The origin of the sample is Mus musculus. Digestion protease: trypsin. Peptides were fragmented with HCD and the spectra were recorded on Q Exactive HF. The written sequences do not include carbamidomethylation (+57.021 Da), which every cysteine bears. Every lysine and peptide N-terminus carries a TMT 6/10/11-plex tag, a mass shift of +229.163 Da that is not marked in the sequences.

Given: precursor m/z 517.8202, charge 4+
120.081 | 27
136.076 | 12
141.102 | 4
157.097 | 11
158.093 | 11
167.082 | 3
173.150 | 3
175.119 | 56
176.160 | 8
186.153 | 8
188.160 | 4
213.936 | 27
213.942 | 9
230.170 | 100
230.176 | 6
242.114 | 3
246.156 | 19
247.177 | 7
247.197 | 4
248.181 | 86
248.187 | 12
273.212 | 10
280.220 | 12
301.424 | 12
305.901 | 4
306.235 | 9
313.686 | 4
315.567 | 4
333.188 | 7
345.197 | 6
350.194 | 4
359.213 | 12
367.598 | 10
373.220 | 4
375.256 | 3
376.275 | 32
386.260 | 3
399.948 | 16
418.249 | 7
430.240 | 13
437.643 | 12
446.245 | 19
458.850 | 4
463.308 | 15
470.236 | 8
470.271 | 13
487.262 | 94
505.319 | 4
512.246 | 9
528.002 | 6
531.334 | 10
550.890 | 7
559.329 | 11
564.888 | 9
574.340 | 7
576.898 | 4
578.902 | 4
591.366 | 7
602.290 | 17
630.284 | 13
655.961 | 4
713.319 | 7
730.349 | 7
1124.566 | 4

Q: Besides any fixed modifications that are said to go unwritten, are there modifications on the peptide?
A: Negative.

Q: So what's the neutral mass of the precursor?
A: 2067.252 Da; that is (m/z − 1.00728) times 4.

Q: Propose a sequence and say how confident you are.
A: KKPSPLQDGPSAR (99%)

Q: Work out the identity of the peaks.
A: 175.119 [y1], 246.156 [y2], 333.188 [y3], 430.240 [y4], 487.262 [y5], 602.290 [y6], 730.349 [y7], 1124.566 [y11], 315.567 [b2 3+], 564.888 [b4 2+], 528.002 [b8 3+], 158.093 [y1-NH3], 470.236 [y5-NH3], 713.319 [y7-NH3], 242.114 [int(GPS)], 230.170 [intact tag]

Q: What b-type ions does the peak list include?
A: b2, b4 and b8.

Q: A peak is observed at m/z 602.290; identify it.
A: The peak at m/z 602.290 belongs to y6, i.e. the last 6 residues (DGPSAR), charge 1+.

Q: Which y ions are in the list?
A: y1, y2, y3, y4, y5, y6, y7 and y11.

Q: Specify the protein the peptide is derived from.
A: E3 ubiquitin-protein ligase Jade-2 (Jade2, Q6ZQF7), residues 648 to 660.